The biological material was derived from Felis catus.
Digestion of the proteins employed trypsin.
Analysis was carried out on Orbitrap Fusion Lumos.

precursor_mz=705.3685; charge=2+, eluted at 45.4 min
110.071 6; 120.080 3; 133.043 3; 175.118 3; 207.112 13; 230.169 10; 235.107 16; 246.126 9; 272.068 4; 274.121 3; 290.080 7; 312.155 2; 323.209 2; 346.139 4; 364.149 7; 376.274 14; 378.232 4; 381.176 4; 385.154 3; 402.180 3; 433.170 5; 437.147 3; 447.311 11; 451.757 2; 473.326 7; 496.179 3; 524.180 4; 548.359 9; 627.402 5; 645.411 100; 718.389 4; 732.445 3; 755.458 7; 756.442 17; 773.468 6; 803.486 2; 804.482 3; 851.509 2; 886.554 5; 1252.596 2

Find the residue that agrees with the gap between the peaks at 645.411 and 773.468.
Delta = 128.057; match: glutamine (Q) (residue mass 128.059).

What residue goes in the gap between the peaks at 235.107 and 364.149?
The interval measures 129.042 and matches glutamate (E), residue mass 129.043.

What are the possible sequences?
SFEC[+57.0215]LQPTAK[+229.1629], probability 99%

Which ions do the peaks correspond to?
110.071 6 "?"; 120.080 3 "imm(F)"; 133.043 3 "imm(C(cam))"; 175.118 3 "?"; 207.112 13 "a2"; 230.169 10 "intact tag"; 235.107 16 "b2"; 246.126 9 "int C[+57.0215]L-CO"; 272.068 4 "int EC[+57.0215]-H2O"; 274.121 3 "int C[+57.0215]L"; 290.080 7 "int EC[+57.0215]"; 312.155 2 "?"; 323.209 2 "?"; 346.139 4 "b3-H2O"; 364.149 7 "b3"; 376.274 14 "y1"; 378.232 4 "y5-H2O^2+"; 381.176 4 "?"; 385.154 3 "?"; 402.180 3 "int C[+57.0215]LQ"; 433.170 5 "?"; 437.147 3 "int FEC[+57.0215]"; 447.311 11 "y2"; 451.757 2 "?"; 473.326 7 "?"; 496.179 3 "?"; 524.180 4 "b4"; 548.359 9 "y3"; 627.402 5 "y4-H2O"; 645.411 100 "y4"; 718.389 4 "?"; 732.445 3 "?"; 755.458 7 "y5-H2O"; 756.442 17 "y5-NH3"; 773.468 6 "y5"; 803.486 2 "?"; 804.482 3 "?"; 851.509 2 "?"; 886.554 5 "y6"; 1252.596 2 "?"

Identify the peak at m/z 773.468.
m/z 773.468 corresponds to y5, i.e. the last 5 residues (QPTAK), charge 1+.

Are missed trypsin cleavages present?
Missed cleavages: none.

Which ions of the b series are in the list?
b2, b3 and b4.